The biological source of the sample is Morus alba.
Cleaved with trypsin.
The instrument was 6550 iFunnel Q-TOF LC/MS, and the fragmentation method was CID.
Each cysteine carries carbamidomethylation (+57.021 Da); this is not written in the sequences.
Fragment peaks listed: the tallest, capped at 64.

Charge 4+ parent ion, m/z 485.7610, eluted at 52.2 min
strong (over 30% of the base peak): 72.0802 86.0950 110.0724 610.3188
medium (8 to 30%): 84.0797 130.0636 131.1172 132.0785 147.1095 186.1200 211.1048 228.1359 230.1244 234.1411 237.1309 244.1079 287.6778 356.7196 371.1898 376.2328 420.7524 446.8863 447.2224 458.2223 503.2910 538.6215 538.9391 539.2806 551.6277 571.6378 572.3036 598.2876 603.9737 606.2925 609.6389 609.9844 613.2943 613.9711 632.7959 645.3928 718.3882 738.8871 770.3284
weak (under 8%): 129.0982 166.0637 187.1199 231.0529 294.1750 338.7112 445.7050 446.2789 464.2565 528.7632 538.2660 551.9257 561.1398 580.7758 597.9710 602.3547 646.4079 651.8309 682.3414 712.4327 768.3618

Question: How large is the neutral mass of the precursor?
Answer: Taking the proton mass 1.00728 off the m/z and then multiplying by 4 gives 1939.015 Da.

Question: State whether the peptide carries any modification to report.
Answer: Nope.

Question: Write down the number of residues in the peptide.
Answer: Its length is 17 residues.

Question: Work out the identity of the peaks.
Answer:
  72.0802 Imm-V
  84.0797 Imm-K-NH3
  86.0950 Imm-L/I
  110.0724 Imm-H
  211.1048 b2-NH3+
  228.1359 b2+
  244.1079 internal GW
  338.7112 b6++
  446.2789 y3+
  446.8863 b12+++
  447.2224 b12+++ M+1
  464.2565 b4+
  503.2910 y4+
  528.7632 y9++
  538.6215 y14+++
  571.6378 y15+++
  602.3547 y5+
  609.6389 y16+++
  632.7959 y11++
  682.3414 y12++
  738.8871 y13++

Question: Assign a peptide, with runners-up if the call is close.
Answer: LNVHLVAHSHDDVGWLK
Estimated confidence: 0.99
Not ruled out: none

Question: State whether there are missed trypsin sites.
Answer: None present.

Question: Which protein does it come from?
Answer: Lysosomal alpha-mannosidase (L484_008685, W9RB72, Morus notabilis), residues 41 to 57.